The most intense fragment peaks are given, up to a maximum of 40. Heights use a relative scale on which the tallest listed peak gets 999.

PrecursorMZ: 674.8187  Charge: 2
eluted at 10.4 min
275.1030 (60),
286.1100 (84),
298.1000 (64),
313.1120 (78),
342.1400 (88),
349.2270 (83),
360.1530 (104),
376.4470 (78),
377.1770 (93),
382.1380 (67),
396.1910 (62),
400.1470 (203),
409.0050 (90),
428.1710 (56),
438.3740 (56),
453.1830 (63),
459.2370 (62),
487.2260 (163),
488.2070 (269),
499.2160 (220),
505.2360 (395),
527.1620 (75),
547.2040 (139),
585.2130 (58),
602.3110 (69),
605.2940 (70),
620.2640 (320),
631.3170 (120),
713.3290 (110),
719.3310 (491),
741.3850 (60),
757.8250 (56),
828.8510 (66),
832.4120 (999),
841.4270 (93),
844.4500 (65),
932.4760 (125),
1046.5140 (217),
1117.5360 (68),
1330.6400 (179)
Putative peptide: GSSADVLVDQSDR
Confidence: firm
Modified residues: none | Monoisotopic mass: 1347.6266 Da | Matched intensity: 61% | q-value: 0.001 | Source protein: Flagellin B1 (flaB1, P61116) | Protein positions: 131-143 | Neutral mass: 1347.623 Da | Residues whose order the peaks leave open: G1-S3, D5-V6, S11-R13
Marked peaks:
m/z 377.1770: y3 +SDR
m/z 505.2360: y4 +Q
m/z 620.2640: y5 +D
m/z 719.3310: y6 +V
m/z 832.4120: y7 +L
m/z 1046.5140: y9 +DV
m/z 1117.5360: y10 +A
m/z 360.1530: y3-17
m/z 487.2260: y4-18
m/z 488.2070: y4-17
m/z 400.1470: b5-18
m/z 499.2160: b6-18

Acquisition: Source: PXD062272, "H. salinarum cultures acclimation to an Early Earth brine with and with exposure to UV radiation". Derived from Halobacterium salinarum NRC-1. Sample details: strain: NRC-1; material: cell envelope extract; extract: cell envelope proteins, tryptic digest. The peptides come from proteins digested with trypsin. The data come from maXis.